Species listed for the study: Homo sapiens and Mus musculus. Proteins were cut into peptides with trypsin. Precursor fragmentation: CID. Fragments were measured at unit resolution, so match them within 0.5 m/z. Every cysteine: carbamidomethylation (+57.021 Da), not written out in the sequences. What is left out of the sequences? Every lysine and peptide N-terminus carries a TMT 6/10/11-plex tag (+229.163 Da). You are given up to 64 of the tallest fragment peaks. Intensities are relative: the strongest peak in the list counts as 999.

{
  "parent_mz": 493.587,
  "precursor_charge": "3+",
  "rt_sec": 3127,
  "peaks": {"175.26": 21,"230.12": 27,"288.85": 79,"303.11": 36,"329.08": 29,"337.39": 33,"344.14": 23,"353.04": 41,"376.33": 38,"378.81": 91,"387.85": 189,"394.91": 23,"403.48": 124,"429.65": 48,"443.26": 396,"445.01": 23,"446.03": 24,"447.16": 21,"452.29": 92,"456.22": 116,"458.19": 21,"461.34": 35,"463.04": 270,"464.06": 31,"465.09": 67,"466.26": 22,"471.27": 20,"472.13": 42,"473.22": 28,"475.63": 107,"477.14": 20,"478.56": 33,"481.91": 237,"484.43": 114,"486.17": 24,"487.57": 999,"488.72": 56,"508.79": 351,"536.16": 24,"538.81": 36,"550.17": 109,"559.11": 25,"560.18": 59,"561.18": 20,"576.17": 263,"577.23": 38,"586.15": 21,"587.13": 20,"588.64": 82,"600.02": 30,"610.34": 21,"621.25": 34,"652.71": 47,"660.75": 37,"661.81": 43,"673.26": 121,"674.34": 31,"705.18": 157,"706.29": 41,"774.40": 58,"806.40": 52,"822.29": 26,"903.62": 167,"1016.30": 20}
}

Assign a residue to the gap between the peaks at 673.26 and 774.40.
A gap of 101.14 fits threonine (T), residue mass 101.05.

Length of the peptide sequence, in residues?
The peptide is 11 residues long.

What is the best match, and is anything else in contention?
SGADLTEICQR
Match confidence: very high
Could also be: none found

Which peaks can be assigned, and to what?
303.11: y2
463.04: y3
576.17: y4
705.18: y5
353.04: y5++
806.40: y6
403.48: y6++
560.18: b4
673.26: b5
774.40: b6
387.85: b6++
452.29: b7++
508.79: b8++
588.64: b9++
378.81: b6-H2O++
443.26: b7-H2O++
487.57: prec-H2O+++
464.06: y3 isotope
561.18: b4 isotope
577.23: y4 isotope
674.34: b5 isotope
706.29: y5 isotope

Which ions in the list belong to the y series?
y2, y3, y4, y5 and y6.

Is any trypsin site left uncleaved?
None present.

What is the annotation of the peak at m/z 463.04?
Ion y3 is the peak at m/z 463.04: the last 3 residues (CQR), charge 1+.